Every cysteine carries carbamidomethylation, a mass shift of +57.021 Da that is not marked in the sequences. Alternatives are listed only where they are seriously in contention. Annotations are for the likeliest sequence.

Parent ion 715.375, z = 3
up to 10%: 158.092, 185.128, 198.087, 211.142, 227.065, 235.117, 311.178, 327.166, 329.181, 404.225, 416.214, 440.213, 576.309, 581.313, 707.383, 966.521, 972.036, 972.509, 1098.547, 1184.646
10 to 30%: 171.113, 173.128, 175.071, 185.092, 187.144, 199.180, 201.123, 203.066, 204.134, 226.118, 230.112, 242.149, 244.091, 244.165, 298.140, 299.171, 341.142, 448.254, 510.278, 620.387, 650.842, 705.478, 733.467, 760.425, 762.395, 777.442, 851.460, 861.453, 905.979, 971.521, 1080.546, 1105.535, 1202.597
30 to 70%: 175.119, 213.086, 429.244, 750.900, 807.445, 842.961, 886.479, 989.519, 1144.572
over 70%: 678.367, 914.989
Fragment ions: y1-NH3 (158.092); a2 (175.071); y1 (175.119); b2 (203.066); internal TAG (230.112); b3-H2O (298.140); y4 (404.225); y12++ (650.842); y13++ (707.383); y7 (762.395); y16++ (842.961); y8 (861.453); y17++ (886.479); y18-H2O++ (905.979); y18++ (914.989); y19++ (971.521); y11 (1144.572)
Sequence: DSLGSSLAIRPGEVNLMTAGR
Reliability: near certain
Alternatives: none found
Modifications: none | Calculated monoisotopic mass: 2143.1056 Da | Matched intensity: 34% | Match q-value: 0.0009 | Precursor neutral mass: 2143.103 Da

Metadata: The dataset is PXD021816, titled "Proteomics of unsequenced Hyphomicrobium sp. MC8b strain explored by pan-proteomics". The origin of the sample is Hyphomicrobium sp. MC8b. Experimental condition: strain: MC8b; material: cells; medium: mineral minimal medium; time: exponential phase; genome: PRJEB40967. Proteolytic enzyme: trypsin. Source instrument: Q Exactive HF.